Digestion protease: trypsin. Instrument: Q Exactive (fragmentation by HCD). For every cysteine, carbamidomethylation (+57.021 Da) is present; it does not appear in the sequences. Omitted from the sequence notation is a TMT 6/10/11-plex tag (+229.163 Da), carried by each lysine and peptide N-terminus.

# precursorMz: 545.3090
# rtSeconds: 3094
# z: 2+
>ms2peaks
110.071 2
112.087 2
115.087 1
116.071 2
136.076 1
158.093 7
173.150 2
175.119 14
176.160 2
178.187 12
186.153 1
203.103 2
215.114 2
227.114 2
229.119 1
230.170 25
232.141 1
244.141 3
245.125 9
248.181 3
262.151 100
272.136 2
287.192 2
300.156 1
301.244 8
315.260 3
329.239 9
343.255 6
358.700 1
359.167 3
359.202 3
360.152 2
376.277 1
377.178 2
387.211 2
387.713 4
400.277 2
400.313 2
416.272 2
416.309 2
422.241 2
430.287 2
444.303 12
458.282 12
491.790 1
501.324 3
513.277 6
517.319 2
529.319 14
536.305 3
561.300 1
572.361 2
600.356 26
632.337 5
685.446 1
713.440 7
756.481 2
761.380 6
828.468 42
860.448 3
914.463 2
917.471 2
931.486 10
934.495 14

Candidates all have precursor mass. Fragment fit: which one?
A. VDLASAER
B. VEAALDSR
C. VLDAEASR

The peptide is VEAALDSR (B). Matches among the b and y ions: 3 for A, 12 for B and 5 for C.

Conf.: 0.99
Peak identities:
112.087  Imm-R-NH3
158.093  y1-NH3
175.119  y1
229.119  int. LD
230.170  tag ion
244.141  y2-H2O
245.125  y2-NH3
262.151  y2
300.156  int. ALD
301.244  a1
329.239  b1
359.167  y3-H2O
360.152  y3-NH3
377.178  y3
430.287  a2
458.282  b2
501.324  a3
529.319  b3
536.305  parent-H2O²⁺
561.300  y5
572.361  a4
600.356  b4
632.337  y6
685.446  a5
713.440  b5
761.380  y7
828.468  b6